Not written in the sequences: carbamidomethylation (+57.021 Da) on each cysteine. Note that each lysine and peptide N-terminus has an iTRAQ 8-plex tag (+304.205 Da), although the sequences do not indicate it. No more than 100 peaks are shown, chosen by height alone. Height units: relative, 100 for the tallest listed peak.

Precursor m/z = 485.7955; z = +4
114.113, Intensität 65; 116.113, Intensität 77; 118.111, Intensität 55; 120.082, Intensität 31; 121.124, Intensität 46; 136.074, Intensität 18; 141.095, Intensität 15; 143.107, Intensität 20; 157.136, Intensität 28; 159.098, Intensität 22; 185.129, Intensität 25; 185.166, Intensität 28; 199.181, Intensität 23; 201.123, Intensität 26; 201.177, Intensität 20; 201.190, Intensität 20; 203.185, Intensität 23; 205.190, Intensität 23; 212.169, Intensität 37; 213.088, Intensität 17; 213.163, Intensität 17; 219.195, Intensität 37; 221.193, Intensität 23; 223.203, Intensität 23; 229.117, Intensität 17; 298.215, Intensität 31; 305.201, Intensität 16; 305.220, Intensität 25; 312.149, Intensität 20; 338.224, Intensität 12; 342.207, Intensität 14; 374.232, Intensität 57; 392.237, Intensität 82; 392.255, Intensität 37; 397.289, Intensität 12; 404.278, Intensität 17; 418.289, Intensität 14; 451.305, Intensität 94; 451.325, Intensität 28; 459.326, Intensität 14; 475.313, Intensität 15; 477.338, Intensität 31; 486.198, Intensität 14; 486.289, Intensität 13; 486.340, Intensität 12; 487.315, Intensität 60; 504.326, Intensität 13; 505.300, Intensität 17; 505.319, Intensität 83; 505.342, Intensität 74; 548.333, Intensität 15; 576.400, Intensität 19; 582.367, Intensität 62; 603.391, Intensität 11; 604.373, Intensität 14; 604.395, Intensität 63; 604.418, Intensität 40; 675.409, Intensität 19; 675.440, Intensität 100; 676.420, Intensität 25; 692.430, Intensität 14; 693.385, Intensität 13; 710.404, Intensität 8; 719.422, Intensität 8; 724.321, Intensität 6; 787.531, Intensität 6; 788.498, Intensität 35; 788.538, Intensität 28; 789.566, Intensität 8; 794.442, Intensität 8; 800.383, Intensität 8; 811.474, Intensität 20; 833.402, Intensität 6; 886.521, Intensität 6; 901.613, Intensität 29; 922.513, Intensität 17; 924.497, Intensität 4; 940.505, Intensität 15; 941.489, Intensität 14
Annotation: 451.325 (y1 +K); 582.367 (y2 +M); 710.404 (y3 +Q); 811.474 (y4 +T); 940.505 (y5 +E); 392.237 (b1 +S); 505.319 (b2 +L); 604.395 (b3 +V); 675.440 (b4 +A); 901.613 (b6 +LL); 693.385 (y3-NH3); 794.442 (y4-NH3); 922.513 (y5-H2O); 477.338 (a2); 576.400 (a3); 298.215 (internal ALL); 114.113 (tag reporter); 116.113 (tag reporter); 118.111 (tag reporter)
Peptide call: SLVALLVETQMK
Reliability: 0.99
Modified residues: only the fixed ones | Chemical formula: C73[13C]14H154N20[15N]2O24S | Calculated mass: 1939.1637 Da | Explained intensity: 37% | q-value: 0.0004

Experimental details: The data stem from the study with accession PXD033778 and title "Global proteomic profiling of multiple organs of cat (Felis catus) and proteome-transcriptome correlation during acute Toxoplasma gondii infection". Biological source: Felis catus. Recorded for this sample: time: 7 days post-infection. Protein cleavage by trypsin. The peptides were measured on TripleTOF 5600.